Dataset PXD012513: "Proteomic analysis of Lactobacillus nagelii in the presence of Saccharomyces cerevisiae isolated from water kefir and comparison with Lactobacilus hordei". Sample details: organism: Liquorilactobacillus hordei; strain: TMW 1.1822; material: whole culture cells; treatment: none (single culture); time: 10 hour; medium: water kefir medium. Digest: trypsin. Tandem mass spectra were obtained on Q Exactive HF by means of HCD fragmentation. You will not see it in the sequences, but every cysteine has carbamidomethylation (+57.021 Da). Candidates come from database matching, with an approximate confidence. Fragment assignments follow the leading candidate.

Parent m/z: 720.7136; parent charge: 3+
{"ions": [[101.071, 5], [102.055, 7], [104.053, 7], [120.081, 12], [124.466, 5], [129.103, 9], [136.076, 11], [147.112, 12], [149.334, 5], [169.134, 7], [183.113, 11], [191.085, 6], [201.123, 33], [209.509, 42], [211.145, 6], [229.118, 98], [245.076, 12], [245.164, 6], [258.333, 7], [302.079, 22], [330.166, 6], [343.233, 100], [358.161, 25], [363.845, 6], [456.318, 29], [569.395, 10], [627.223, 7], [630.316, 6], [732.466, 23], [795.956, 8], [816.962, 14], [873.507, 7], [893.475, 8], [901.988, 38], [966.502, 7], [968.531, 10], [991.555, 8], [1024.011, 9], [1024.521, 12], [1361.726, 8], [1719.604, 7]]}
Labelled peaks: 101.071 imm. Q, 102.055 imm. E, 104.053 imm. M, 129.103 y1-H2O, 136.076 imm. Y, 147.112 y1, 201.123 a2, 211.145 internal-LP, 229.118 b2, 245.076 internal-DE, 330.166 a3, 343.233 y3, 358.161 b3, 456.318 y4, 569.395 y5, 732.466 y6, 795.956 y13++, 893.475 y15-NH3++, 901.988 y15++, 966.502 y16++, 991.555 y8, 1024.011 y17++, 1024.521 y17++ 13C, 1361.726 y11
Best hit: IDEPDTKLEQMQYILPVK - 99%
Chemical formula: C97H158N22O31S | Calculated monoisotopic mass: 2159.1184 Da | Precursor mass error: +0.3 ppm | Intensity explained: 73% | Bonds covered: 11 of 17 | Protein match: LacI family transcriptional regulator (BSQ49_00765, A0A3Q8C8C7) | Stretches of unproven order: P4-D5, T6-K7, L8-Q10, M11-Q12, P16-V17